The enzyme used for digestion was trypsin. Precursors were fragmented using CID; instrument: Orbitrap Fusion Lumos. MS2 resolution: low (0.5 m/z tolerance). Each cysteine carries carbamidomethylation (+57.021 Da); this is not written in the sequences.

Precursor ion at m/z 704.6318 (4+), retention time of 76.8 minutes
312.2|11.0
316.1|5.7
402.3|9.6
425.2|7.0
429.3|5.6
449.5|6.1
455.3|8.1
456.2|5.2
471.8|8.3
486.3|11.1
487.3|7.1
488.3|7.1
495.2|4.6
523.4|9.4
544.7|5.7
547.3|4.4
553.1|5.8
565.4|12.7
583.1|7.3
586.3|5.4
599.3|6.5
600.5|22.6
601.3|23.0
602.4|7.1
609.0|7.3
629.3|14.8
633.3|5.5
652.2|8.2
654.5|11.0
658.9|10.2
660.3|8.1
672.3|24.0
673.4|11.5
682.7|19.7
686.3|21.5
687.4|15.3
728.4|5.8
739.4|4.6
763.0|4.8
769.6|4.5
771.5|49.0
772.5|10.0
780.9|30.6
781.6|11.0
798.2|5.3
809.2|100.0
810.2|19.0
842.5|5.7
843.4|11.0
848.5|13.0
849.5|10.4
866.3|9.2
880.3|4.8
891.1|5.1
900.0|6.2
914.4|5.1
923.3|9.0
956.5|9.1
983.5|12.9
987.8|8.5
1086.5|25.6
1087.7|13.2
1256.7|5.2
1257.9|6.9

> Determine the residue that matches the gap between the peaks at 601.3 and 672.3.
The spacing of 71.0 matches alanine (A), whose residue mass is 71.0.

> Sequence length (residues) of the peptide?
Residue count: 27.

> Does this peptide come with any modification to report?
No reportable modification.

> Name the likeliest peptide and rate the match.
SAEEALAVAEDLGFPVLVRPSYVIGGR
Reliability: 98%
Other possibilities: -

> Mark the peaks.
809.2 = y15^2 | 771.5 = b8 | 780.9 = y14^2 | 1086.5 = b11 | 672.3 = b7 | 601.3 = b6 | 682.7 = y19^3 | 629.3 = b13^2 | 1087.7 = b11 iso1 | 848.5 = y8 | 673.4 = b7 iso1 | 486.3 = b10^2 | 658.9 = y18^3 or y12^2 | 772.5 = b8 iso1 | 402.3 = y4 | 923.3 = y17^2 | 987.8 = y18^2 | 471.8 = y13^3 | 609.0 = y11^2 | 602.4 = b6 iso1 | 842.5 = b9 | 1256.7 = b13

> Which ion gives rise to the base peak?
m/z 809.2 represents y15^2, namely the last 15 residues (GFPVLVRPSYVIGGR), charge 2+.

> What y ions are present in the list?
y4, y8, y11, y13, y14, y15, y17, y18 and y19.

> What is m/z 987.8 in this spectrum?
The ion observed at m/z 987.8 is y18^2. It represents the last 18 residues (EDLGFPVLVRPSYVIGGR), charge 2+.